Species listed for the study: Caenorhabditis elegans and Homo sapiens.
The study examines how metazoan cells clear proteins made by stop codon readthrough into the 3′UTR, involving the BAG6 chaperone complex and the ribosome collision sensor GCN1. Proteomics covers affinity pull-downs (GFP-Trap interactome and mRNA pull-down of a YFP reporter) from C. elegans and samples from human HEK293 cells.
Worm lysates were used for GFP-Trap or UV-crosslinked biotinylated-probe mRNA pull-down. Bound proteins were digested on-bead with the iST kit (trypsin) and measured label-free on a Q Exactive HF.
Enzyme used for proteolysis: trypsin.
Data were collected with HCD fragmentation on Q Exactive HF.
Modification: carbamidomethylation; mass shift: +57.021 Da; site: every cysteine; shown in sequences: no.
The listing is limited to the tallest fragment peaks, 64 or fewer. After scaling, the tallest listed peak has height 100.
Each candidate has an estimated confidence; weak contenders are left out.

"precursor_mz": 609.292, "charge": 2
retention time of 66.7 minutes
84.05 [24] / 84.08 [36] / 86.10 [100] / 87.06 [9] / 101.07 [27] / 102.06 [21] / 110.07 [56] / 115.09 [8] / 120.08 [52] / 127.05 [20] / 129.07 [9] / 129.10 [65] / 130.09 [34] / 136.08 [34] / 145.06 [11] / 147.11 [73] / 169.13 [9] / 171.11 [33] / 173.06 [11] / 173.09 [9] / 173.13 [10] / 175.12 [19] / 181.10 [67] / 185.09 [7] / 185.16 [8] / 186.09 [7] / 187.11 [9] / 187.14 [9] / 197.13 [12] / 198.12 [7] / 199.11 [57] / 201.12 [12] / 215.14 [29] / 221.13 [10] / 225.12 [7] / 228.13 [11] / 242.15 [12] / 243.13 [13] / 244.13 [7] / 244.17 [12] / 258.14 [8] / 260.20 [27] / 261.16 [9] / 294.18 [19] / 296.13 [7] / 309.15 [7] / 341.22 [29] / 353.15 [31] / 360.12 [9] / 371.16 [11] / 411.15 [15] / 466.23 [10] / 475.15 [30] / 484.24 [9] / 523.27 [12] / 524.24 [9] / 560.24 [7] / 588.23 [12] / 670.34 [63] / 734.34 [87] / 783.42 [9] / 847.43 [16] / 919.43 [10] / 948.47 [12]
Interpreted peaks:
y1 +K	147.11
y2 +I	260.20
y6	734.34
y7 +I	847.43
y8 +T	948.47
y9++ +P	523.27
b2 +GD	173.06
b4 +PT	371.16
b5 +I	484.24
y1-H2O	129.10
y1-NH3	130.09
y6-CH4SO	670.34
b4-H2O	353.15
b5-H2O	466.23
a2	145.06
int PM(ox)D	360.12
int PM(ox)DD	475.15
int PM(ox)DDI	588.23
imm(K-NH3)	84.08
imm(L/I)	86.10
What it could be:
  GDPTIPM(ox)DDIK (confident, 99%)
Mods: oxidation on M7
Formula: C51H84N12O20S
Calculated monoisotopic mass: 1216.5646 Da
Share of listed intensity explained: 46%
Backbone bonds with an ion: 6 of 10
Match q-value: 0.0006
Source protein: Eukaryotic translation initiation factor 3 subunit H (eif-3.H, O01974)
Protein positions: 288-298
Protein's organism: Caenorhabditis elegans
Measured neutral mass: 1216.569 Da